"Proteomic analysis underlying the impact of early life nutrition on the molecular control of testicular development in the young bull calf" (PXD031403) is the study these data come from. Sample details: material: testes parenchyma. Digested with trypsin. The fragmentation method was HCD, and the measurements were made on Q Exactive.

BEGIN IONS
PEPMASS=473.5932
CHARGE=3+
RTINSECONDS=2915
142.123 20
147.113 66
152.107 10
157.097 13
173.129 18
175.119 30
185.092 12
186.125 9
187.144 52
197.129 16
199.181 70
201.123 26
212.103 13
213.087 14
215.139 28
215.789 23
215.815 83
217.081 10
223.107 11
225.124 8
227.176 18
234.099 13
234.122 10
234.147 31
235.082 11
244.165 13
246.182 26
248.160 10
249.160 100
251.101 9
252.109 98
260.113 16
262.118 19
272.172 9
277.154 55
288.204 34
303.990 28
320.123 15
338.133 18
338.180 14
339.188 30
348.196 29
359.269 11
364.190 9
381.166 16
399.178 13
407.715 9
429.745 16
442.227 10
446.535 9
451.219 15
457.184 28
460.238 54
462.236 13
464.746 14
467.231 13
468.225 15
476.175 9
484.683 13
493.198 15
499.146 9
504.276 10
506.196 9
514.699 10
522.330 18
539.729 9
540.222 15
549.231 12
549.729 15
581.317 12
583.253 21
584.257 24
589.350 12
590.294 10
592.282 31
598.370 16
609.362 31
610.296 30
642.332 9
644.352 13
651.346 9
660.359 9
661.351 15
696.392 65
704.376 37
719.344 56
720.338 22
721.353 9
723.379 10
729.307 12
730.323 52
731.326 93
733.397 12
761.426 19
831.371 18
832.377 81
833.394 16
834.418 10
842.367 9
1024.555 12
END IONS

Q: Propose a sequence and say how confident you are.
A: VGTHGGTLSSYIVK
Confidence: high, 99%

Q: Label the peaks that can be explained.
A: y1 (147.113); y6 (696.392); y5 (609.362); b7-H2O (592.282); b7 (610.296); y2 (246.182); y4 (522.330); b2 (157.097); y11++ (581.317); y3 (359.269); y10-NH3++ (504.276); b8 (723.379); y13++ (660.359); y13-H2O++ (651.346)

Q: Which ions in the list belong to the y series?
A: y1, y2, y3, y4, y5, y6, y11 and y13.